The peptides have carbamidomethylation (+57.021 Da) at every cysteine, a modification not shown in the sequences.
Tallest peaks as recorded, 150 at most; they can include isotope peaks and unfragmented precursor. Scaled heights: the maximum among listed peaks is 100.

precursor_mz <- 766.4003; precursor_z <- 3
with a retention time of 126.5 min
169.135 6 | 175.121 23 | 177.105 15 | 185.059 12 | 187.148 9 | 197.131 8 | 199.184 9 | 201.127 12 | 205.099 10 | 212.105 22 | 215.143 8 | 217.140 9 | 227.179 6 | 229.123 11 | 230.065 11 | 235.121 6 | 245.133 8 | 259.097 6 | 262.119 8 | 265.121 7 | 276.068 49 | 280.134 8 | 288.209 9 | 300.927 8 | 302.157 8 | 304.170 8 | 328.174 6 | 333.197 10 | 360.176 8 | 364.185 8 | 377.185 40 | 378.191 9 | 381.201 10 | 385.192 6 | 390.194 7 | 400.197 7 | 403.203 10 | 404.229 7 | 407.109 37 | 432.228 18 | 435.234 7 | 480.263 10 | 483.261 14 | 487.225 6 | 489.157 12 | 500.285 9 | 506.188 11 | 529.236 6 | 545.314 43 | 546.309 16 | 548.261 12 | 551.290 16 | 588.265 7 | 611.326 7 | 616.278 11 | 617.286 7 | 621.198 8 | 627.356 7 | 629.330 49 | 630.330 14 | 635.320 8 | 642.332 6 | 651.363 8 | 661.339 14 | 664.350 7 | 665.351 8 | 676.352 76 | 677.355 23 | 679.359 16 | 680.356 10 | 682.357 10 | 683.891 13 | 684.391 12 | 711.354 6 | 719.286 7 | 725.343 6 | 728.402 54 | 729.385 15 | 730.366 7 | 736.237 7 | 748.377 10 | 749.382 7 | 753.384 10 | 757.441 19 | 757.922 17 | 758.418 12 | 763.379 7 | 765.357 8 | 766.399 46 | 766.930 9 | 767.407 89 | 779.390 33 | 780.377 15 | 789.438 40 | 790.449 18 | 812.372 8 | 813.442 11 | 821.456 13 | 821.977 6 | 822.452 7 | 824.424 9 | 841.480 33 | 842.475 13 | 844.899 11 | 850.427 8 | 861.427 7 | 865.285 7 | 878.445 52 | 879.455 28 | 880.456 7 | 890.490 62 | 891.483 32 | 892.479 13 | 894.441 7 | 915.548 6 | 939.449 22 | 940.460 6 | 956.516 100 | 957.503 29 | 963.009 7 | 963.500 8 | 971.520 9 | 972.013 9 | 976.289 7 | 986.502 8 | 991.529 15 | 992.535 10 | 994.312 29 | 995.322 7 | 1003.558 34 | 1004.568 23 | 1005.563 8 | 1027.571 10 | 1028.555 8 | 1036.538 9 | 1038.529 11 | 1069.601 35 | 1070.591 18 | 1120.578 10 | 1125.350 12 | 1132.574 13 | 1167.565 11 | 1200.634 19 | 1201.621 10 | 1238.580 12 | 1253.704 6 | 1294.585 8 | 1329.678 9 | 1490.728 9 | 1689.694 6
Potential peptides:
1. GPFTYISPSNTELTLMIQER (90%)
Molecular formula: C102H161N25O33S
Precursor mass error: +16.6 ppm
Bonds covered: 12 of 19
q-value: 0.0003
Protein: Adhesion G protein-coupled receptor E5 (ADGRE5, P48960)
Protein positions: 348-367
Organism: Homo sapiens
Measured neutral mass: 2296.179 Da
Annotation: 175.121 y1, 302.157 b3, 304.170 y2, 385.192 b4-H2O, 403.203 b4, 432.228 y3, 545.314 y4, 548.261 b5-H2O, 661.339 b6-H2O, 665.351 y11-H2O++, 676.352 y5, 677.355 y5 iso1, 679.359 b6, 680.356 b6 iso1, 748.377 b7-H2O, 749.382 b7-H2O iso1, 766.399 p+++, 789.438 y6, 790.449 y6 iso1, 890.490 y7, 1003.558 y8, 1004.568 y8 iso1, 1005.563 y8 iso2, 1120.578 y19++, 1294.585 b12, 1329.678 y11-H2O, 1490.728 b14-H2O

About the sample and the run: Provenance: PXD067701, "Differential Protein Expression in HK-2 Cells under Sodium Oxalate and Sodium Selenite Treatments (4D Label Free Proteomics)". The sample was taken from Homo sapiens. Sample details: strain: HK-2; material: cells; treatment: sodium oxalate. The sample was digested using trypsin. Acquisition details: instrument Q Exactive, fragmentation HCD.